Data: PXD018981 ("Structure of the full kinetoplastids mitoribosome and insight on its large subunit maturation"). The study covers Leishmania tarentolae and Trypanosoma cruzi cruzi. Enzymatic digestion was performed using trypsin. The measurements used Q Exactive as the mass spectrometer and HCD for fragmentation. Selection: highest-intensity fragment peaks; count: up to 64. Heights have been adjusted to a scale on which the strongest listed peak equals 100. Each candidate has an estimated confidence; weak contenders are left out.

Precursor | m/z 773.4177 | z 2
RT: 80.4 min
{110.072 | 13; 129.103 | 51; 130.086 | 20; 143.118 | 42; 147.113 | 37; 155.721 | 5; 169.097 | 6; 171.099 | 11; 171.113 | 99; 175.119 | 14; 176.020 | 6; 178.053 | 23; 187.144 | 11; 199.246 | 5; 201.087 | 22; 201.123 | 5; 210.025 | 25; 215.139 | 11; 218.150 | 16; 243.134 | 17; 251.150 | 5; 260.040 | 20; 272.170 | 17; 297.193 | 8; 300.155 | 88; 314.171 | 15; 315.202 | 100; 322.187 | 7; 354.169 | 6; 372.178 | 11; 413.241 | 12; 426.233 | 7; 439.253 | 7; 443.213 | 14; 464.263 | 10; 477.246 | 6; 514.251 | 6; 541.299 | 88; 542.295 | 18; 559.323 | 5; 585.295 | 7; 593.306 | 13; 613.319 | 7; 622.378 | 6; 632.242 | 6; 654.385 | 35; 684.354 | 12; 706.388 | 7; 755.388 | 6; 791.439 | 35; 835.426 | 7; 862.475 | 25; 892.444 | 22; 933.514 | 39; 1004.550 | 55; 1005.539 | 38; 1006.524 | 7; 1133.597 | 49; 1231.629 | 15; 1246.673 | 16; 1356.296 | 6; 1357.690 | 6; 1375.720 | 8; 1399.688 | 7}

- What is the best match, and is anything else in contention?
  VAELEAAAHLPEPAK - 0.99

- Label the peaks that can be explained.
  110.072  immonium H
129.103  y1-H2O
130.086  y1-NH3
143.118  a2
147.113  y1
169.097  internal-PA
171.113  b2
201.087  internal-AE
201.123  y2-NH3
215.139  internal-EL-CO
218.150  y2
243.134  internal-EL
251.150  internal-HL
297.193  y3-H2O
300.155  b3
314.171  internal-AEL
315.202  y3
322.187  internal-AHL
372.178  internal-ELE
413.241  b4
426.233  y4-H2O
443.213  internal-AELE
477.246  internal-HLPE
541.299  y5
613.319  b6
654.385  y6
684.354  b7
755.388  b8
791.439  y7
862.475  y8
892.444  b9
933.514  y9
1004.550  y10
1005.539  b10
1133.597  y11
1231.629  b12
1246.673  y12
1375.720  y13

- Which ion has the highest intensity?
  m/z 315.202 is due to y3, that is, the last 3 residues (PAK), charge 1+.

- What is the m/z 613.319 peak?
  m/z 613.319 represents b6, namely the first 6 residues (VAELEA), charge 1+.

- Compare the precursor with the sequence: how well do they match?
  Theoretical m/z = 773.4172, thus error = +0.6 ppm.